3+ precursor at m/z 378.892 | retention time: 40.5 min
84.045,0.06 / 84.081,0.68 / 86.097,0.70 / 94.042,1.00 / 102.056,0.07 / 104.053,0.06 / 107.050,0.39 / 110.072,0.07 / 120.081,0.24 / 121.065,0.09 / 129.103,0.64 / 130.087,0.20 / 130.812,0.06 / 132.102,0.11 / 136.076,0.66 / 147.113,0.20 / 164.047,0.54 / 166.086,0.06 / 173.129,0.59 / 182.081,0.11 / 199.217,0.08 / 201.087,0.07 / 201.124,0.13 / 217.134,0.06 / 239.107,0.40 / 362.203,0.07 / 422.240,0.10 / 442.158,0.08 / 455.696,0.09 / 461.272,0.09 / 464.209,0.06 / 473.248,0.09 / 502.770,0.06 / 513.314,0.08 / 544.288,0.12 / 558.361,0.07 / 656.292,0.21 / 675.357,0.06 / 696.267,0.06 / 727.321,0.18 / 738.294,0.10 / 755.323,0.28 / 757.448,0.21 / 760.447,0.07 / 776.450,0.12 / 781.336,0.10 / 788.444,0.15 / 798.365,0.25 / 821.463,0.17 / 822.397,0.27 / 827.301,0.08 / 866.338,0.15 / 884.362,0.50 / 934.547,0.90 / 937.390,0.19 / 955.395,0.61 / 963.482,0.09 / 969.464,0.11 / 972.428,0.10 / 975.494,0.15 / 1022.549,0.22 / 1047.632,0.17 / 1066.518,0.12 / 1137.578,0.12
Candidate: SLLKRDFGAK
Conf.: confident
Other candidates: none
Modified residues: none
Molecular formula: C51H87N15O14
Calculated monoisotopic mass: 1133.6557 Da
Matched intensity: 35%
Residues whose order the peaks leave open: K4-D6, F7-A9
Assigned peaks:
84.081	immonium K-NH3
86.097	immonium L/I
120.081	immonium F
129.103	y1-H2O
130.087	y1-NH3
147.113	y1
173.129	a2
201.124	b2
422.240	y4
513.314	internal-LKRD
675.357	y6-H2O
821.463	y7
934.547	y8
1047.632	y9

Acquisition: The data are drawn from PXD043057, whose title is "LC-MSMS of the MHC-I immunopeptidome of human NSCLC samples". The sample derives from Homo sapiens. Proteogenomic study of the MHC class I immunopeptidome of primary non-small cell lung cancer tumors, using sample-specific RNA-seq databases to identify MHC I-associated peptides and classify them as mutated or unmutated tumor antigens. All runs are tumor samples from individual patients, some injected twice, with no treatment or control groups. The sample: material: lung tumor tissue; clinical group: non-small cell lung carcinoma; extract: MHC class I immunoprecipitation (W6/32), eluted peptides. Digestion: none; peptides measured without protease treatment. Mass spectrometer used: orbitrap.